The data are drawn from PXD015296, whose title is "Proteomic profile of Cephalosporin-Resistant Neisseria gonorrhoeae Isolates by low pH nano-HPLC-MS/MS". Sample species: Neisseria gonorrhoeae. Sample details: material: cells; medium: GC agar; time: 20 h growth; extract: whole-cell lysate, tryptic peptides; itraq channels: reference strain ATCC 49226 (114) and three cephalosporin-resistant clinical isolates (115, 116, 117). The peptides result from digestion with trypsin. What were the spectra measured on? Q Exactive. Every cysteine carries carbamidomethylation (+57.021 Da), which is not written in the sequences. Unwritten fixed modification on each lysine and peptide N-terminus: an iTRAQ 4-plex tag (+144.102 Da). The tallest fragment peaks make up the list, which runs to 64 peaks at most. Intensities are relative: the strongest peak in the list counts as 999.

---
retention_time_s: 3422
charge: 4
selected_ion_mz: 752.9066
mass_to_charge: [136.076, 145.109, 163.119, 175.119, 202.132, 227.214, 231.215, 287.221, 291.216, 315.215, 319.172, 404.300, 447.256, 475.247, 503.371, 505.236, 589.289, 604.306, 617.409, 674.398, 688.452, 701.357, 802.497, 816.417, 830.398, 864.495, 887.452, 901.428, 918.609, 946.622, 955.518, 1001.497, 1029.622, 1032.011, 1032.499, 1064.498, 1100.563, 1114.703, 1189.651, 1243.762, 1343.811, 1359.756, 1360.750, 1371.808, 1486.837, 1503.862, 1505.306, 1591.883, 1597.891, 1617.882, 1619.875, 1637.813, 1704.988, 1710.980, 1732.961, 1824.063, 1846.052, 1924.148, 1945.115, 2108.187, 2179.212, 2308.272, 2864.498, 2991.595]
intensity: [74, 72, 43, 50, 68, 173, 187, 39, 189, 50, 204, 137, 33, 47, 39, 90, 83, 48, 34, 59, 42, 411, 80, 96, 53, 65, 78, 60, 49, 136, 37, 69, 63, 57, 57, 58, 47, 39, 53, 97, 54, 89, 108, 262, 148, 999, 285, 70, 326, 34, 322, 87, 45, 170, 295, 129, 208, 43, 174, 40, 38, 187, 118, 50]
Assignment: GKAEKPAEQPELIVYAEPVADGSR plus a sodium ion in place of a proton (+21.982 Da), site not determined, probability 90%
Fragment ions: 136.076 immonium Y | 145.109 intact tag | 175.119 y1 | 202.132 b1 | 319.172 y3 | 505.236 y5 | 604.306 y6 | 674.398 b4 | 701.357 y7 | 830.398 y8 | 901.428 y9 | 918.609 a5 | 946.622 b5 | 1032.011 y19^2 | 1064.498 y10 | 1114.703 b7 | 1343.811 a9 | 1371.808 b9 | 1591.883 a11 | 1619.875 b11 | 1637.813 y15 | 1732.961 b12 | 1846.052 b13 | 1945.115 b14 | 2108.187 b15 | 2179.212 b16 | 2308.272 b17